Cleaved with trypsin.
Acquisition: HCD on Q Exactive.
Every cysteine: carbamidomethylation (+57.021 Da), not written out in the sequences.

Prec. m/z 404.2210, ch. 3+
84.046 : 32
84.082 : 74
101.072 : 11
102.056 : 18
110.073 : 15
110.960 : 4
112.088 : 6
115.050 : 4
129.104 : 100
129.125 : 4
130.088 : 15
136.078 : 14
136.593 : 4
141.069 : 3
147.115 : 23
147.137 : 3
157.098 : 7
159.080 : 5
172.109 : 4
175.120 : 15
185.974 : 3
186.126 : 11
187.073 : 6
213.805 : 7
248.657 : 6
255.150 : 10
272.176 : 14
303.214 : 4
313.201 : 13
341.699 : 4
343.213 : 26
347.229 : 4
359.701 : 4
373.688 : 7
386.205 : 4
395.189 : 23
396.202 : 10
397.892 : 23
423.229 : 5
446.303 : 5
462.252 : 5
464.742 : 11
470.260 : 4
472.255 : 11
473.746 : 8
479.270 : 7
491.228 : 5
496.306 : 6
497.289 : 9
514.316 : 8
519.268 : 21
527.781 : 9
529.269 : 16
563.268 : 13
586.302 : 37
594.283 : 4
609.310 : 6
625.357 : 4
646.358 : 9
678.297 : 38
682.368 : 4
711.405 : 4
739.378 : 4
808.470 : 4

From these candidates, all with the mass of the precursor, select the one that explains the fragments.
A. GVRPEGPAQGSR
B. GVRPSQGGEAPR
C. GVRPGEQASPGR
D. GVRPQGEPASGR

Answer: B
Ion types: b and y; matched: 4 for A, 13 for B, 4 for C and 4 for D.

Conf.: high
Peaks accounted for:
- immonium E-H2O, 84.046
- immonium Q, 101.072
- immonium E, 102.056
- immonium R-NH3, 112.088
- a2, 129.104
- y2++, 136.593
- b2, 157.098
- y3++, 172.109
- y1, 175.120
- y2-NH3, 255.150
- y2, 272.176
- b3, 313.201
- y3, 343.213
- y4, 472.255
- b5-H2O, 479.270
- b5, 497.289
- y10-NH3++, 519.268
- y10++, 527.781
- y5, 529.269
- y6, 586.302
- b6, 625.357
- b7, 682.368
- b8, 739.378